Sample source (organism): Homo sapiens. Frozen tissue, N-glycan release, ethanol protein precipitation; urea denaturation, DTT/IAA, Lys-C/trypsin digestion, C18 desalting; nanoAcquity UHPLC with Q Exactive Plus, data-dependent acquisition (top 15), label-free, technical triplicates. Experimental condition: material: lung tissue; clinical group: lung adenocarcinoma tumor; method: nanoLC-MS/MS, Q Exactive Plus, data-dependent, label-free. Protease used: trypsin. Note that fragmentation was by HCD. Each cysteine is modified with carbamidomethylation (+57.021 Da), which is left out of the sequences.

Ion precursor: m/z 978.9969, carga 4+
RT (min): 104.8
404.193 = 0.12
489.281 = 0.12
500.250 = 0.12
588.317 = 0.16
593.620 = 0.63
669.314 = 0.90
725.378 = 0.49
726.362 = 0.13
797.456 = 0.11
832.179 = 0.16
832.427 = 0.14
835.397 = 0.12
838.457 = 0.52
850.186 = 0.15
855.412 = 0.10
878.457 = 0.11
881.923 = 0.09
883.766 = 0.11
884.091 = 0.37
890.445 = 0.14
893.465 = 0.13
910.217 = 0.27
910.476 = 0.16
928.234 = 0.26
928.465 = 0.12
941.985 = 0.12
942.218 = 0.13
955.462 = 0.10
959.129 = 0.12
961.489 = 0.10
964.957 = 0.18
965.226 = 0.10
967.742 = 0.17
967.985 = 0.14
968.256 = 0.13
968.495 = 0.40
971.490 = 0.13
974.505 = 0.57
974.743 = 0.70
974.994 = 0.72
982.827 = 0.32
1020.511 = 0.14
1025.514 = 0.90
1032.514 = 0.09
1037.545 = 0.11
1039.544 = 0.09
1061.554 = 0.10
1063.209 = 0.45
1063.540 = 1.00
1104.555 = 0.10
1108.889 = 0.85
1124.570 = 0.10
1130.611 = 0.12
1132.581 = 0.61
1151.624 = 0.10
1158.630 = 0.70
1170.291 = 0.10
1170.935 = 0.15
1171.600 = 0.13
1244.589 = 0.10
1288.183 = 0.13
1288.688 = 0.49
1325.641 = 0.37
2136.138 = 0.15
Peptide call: FGAQLAHIQALISGIEAQLGDVRADSERQNQEYQR isolated at M+1 (prob. 45%); FGAQLAHIQALISGIEAQ[+0.9840]LGDVRADSERQNQEYQR (prob. 35%); FGAQLAHIQ[+0.9840]ALISGIEAQLGDVRADSERQNQEYQR (prob. 5%)
Protein match: Keratin, type I cytoskeletal 19 (KRT19, P08727)
Position in protein: 331-365
Interpreted peaks, assuming the first: b4 404.193, b5-NH3 500.250, b6 588.317, y14^3 593.620, y10^2 669.314, b7 725.378, b8 838.457, y23^3 883.766, y34^4 941.985, y25^3 959.129, parent-NH3^4 974.505, y26^3 982.827, b10-NH3 1020.511, y27^3 1025.514, y17^2 1032.514, b10 1037.545, y28^3 1063.209, y28^3 isotope 1063.540, y29^3 1108.889, y30^3 1132.581, y31^3 1170.291, y21-NH3^2 1244.589, b25^2 1288.183, b25^2 isotope 1288.688